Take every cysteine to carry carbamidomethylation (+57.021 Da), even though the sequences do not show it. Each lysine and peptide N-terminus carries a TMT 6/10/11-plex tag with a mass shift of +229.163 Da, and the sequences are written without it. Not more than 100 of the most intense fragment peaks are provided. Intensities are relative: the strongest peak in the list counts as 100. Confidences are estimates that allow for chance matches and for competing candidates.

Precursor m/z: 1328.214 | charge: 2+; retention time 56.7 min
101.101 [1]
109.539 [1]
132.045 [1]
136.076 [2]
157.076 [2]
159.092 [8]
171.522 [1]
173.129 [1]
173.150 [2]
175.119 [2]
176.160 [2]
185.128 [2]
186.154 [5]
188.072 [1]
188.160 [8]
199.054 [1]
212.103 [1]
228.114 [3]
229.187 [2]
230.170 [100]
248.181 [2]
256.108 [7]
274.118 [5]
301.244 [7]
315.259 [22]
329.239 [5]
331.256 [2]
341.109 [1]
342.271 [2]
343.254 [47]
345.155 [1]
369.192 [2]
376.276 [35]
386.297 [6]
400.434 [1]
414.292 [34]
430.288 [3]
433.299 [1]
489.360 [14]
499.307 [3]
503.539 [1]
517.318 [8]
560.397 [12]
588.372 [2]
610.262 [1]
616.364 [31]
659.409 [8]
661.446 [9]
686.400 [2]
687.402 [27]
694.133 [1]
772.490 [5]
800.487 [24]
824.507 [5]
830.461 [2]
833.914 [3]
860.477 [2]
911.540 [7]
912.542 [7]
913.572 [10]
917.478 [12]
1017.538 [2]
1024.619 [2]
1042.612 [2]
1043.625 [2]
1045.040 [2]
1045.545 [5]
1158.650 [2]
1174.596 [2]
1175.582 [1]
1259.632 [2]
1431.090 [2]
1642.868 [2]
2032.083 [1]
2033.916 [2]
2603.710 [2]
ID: LAW(+15.99)ALIEDNCEALSYTAIK
Conf.: fair, 75%
Other possibilities: something unlisted - speculative, 25%
Fragment ions:
136.076: Imm-Y
159.092: Imm-W
185.128: internal AL
230.170: whole tag
274.118: internal AW(+15.99)
315.259: a1
343.254: b1
345.155: internal AW(+15.99)A
376.276: y1
386.297: a2
414.292: b2
489.360: y2
560.397: y3
588.372: a3
616.364: b3
659.409: a4
661.446: y4
687.402: b4
772.490: a5
800.487: b5
824.507: y5
911.540: y6
912.542: y6 M+1
913.572: b6
1024.619: y7
1042.612: b7
1043.625: b7 M+1

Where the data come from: Sample species: Mus musculus. The sample: strain: C57BL/6 background; material: tibialis anterior muscle; health: mixed: healthy and Duchenne muscular dystrophy models; time: 80 weeks of age; multiplexed genotypes: wild type, mdx, mdx52 (3 mice each); fraction: IEF fraction 30. Proteins were cut into peptides with trypsin. Recorded with HCD fragmentation (instrument: Q Exactive).